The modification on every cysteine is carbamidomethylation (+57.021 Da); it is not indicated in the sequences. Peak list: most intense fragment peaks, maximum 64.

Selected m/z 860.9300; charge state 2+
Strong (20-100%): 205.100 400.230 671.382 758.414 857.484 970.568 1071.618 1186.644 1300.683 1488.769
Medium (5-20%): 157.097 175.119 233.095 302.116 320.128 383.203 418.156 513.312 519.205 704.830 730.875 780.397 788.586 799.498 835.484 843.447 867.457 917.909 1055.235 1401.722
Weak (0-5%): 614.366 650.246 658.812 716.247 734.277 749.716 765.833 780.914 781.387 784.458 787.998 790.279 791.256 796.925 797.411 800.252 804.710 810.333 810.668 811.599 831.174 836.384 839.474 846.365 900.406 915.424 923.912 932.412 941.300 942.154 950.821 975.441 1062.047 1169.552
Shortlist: {"TMSTNDTIVSGTLPQR": "99%"}
Modifications: none
Molecular formula: C70H121N21O27S
Monoisotopic mass: 1719.8461 Da
Precursor mass error: -0.4 ppm
Measured neutral mass: 1719.845 Da
Annotation:
175.119: y_1
400.230: y_3
513.312: y_4
614.366: y_5
671.382: y_6
758.414: y_7
857.484: y_8
970.568: y_9
1071.618: y_10
1186.644: y_11
1300.683: y_12
1401.722: y_13
1488.769: y_14
233.095: b_2
320.128: b_3
650.246: b_6
383.203: y_3-17
839.474: y_8-18
302.116: b_3-18
846.365: b_8-18
205.100: a_2
418.156: internal STND

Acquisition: organism=Homo sapiens. The sample: run type: fraction series; strain: HEK293; material: cells; fraction: 12. Frag. method: HCD.